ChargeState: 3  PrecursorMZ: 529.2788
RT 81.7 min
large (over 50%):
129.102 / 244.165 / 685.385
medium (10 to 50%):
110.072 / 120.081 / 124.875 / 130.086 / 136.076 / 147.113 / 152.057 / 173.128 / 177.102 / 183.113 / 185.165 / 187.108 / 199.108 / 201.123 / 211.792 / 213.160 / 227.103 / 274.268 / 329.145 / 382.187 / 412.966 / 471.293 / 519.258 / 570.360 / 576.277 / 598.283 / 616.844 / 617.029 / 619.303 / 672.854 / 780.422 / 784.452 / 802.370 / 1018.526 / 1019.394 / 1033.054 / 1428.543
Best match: GFKGEGPEVDVNLPK, 0.99
Modifications: none
Calculated mass: 1584.8148 Da
Precursor mass error: -0.1 ppm
Bond coverage: 8 of 14
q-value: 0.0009
Neutral mass: 1584.815 Da
Fragment ions: 120.081 immonium F, 129.102 y1-H2O, 130.086 y1-NH3, 147.113 y1, 177.102 a2, 244.165 y2, 329.145 internal DVN, 471.293 y4, 519.258 b5, 570.360 y5, 576.277 b6, 685.385 y6, 784.452 y7, 802.370 b8

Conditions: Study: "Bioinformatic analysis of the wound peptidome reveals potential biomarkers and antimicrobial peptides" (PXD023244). Material from Homo sapiens was analysed. Enzyme: none (no digestion step).